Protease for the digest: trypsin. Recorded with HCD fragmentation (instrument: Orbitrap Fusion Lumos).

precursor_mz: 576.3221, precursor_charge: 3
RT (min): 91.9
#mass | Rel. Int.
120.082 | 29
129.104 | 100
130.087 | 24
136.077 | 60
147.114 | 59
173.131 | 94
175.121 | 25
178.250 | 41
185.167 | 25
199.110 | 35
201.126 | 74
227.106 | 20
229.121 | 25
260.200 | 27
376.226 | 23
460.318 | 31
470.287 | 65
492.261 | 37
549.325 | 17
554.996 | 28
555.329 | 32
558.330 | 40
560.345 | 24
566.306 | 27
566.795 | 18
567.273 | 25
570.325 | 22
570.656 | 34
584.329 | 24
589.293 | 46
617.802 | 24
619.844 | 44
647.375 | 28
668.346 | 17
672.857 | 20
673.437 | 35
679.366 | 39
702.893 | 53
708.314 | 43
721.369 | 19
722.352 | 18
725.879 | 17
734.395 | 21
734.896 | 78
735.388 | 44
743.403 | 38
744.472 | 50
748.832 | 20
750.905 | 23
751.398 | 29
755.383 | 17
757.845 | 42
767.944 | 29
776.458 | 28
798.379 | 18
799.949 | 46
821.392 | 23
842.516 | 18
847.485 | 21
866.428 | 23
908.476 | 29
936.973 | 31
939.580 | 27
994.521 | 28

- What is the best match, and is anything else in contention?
  KIQSLM[Oxidation]EHALAIAGTK, probability 99%

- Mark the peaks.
  129.104	y(1)-H2O
130.087	y(1)-NH3
147.114	y(1)
376.226	y(4)
492.261	b(8)²⁺
554.996	p-CH4SO³⁺
555.329	p-CH4SO³⁺ M+1
560.345	y(6)
570.325	p-H2O³⁺
570.656	p-NH3³⁺
584.329	b(10)²⁺
619.844	b(11)²⁺
647.375	y(13)-CH4SO²⁺
673.437	y(7)
679.366	y(13)²⁺
702.893	b(13)-H2O²⁺
734.395	y(14)-H2O²⁺
734.896	y(14)-NH3²⁺
743.403	y(14)²⁺
744.472	y(8)
767.944	y(15)-CH4SO²⁺
799.949	y(15)²⁺